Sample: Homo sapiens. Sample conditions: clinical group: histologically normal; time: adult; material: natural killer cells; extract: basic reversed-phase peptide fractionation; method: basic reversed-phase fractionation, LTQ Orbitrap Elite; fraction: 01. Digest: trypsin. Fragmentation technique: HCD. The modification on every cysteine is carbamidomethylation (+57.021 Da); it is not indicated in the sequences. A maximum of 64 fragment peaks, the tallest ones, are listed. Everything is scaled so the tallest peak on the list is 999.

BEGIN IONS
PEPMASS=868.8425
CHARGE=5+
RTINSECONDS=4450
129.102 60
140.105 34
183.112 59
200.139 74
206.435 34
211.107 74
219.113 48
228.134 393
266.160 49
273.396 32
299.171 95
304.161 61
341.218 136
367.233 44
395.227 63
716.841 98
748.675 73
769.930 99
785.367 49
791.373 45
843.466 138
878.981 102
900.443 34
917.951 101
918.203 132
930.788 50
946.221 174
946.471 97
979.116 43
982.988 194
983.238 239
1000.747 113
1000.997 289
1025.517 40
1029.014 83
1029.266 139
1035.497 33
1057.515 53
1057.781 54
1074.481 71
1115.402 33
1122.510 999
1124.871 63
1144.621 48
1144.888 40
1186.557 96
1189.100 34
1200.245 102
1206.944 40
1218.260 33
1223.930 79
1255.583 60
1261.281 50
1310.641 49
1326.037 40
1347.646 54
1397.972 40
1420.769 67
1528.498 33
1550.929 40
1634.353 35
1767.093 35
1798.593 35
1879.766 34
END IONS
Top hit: LNLAFIANLFNRYPALHKPENQDIDWGALEGETREER
Chance of being right: 0.60
Measured neutral mass: 4339.176 Da
Interpreted peaks:
ion	m/z
a2	200.139
b2-17	211.107
b2	228.134
int. NLA	299.171
y2	304.161
b3	341.218
b4-17	395.227
y12^2	716.841
y19^3	748.675
y20^3	791.373
y24^3	930.788
y19^2	1122.510
y20^2	1186.557
y32^3	1261.281